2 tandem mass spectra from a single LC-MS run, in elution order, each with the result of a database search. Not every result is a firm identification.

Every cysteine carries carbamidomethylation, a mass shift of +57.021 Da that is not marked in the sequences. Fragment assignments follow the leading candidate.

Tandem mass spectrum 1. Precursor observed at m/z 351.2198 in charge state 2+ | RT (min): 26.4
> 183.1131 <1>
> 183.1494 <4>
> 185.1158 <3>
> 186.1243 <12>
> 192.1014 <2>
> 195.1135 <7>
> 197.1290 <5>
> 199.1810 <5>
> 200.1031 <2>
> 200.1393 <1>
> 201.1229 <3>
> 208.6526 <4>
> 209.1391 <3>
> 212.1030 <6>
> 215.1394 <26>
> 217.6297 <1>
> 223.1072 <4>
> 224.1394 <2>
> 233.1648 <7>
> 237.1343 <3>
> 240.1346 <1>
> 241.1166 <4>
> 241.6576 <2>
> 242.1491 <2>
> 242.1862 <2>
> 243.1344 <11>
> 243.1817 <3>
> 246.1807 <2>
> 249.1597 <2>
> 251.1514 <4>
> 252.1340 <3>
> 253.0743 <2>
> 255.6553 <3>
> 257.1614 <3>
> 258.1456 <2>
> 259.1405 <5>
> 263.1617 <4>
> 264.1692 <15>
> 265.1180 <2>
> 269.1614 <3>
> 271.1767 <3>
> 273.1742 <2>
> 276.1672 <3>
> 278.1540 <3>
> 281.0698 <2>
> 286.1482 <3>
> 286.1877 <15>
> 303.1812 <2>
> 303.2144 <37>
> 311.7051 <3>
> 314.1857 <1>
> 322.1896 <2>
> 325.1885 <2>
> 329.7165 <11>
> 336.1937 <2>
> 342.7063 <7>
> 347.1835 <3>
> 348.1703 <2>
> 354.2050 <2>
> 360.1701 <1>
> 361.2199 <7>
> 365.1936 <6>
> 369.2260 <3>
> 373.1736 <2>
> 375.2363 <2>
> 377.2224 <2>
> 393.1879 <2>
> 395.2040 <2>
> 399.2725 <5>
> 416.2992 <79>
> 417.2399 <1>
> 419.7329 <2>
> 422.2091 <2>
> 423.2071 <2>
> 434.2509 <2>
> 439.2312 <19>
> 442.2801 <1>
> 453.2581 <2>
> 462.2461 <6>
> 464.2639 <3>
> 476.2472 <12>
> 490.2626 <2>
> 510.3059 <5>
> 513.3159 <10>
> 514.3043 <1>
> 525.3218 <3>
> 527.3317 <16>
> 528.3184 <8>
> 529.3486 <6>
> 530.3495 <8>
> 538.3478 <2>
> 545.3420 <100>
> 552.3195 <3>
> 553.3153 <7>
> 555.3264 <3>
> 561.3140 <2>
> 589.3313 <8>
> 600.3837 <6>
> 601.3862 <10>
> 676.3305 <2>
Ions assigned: none made
Best hit: not identified

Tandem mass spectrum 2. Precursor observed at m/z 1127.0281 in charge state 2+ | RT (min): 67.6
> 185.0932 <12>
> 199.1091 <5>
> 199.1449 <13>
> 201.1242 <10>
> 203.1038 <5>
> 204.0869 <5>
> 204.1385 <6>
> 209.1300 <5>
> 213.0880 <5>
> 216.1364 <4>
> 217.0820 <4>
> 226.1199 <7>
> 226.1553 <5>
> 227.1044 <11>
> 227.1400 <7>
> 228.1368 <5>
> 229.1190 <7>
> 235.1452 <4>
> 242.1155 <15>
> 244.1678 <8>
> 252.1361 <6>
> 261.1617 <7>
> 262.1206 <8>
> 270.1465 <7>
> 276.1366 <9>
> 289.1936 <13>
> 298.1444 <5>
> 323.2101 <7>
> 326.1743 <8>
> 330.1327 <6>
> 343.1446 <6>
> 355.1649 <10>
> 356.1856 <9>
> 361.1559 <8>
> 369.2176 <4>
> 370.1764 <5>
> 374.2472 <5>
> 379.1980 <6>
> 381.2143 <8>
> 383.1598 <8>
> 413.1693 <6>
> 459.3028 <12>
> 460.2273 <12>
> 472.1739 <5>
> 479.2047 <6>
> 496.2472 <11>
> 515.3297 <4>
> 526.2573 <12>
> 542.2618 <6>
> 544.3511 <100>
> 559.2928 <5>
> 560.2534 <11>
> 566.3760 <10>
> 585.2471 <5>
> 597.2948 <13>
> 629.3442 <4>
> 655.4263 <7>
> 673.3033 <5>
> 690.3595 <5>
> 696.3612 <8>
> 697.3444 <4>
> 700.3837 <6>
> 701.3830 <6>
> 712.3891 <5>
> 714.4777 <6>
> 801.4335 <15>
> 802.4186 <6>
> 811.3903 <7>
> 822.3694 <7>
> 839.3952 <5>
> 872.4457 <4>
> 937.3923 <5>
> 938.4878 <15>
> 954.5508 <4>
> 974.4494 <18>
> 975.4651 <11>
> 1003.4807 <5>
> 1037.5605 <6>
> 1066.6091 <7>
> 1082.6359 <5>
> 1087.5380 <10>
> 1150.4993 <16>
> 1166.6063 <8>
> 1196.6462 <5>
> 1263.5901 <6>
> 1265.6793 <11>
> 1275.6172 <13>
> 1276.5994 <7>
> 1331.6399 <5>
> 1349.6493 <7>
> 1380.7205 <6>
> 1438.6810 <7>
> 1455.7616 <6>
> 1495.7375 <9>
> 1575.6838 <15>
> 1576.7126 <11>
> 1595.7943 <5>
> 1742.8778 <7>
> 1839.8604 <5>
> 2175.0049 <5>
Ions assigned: none made
Best hit: none found

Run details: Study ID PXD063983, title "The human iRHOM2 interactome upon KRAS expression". Organism of origin: Homo sapiens. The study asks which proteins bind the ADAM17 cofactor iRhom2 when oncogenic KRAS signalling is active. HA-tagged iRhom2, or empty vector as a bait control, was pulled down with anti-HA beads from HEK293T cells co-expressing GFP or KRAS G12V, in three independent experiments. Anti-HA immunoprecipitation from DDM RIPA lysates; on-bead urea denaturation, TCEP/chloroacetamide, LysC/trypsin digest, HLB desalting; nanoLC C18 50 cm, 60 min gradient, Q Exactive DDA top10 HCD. The peptides result from digestion with trypsin. Measured on Q Exactive (HCD).